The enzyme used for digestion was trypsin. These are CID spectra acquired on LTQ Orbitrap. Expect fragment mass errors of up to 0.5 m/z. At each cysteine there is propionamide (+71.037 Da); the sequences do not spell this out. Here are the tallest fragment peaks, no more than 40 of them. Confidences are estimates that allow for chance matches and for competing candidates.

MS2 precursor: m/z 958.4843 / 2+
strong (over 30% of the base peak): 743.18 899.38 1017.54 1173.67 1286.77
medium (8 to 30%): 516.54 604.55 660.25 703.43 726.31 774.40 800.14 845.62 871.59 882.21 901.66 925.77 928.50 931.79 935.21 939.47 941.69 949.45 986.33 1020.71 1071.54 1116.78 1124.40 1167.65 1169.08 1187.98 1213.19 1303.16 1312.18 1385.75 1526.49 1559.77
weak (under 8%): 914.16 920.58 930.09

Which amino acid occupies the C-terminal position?
Lysine (K).

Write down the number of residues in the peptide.
Residue count: 19.

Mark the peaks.
1017.54 y11 | 1173.67 y13 | 899.38 b8 | 743.18 b6 | 1286.77 y14 | 604.55 y6 | 1559.77 y16 | 726.31 b6-NH3 | 1116.78 y12 | 949.45 precursor-H2O++ | 1071.54 b10 | 774.40 y8 | 1385.75 y15 | 800.14 b7 | 939.47 b9-NH3 | 928.50 a9 | 703.43 y7 | 1124.40 b11-H2O | 871.59 a8 | 845.62 y9

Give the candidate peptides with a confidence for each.
INECVIGVGDAAVTLGGEK (99%)

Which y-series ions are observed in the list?
y6, y7, y8, y9, y11, y12, y13, y14, y15 and y16.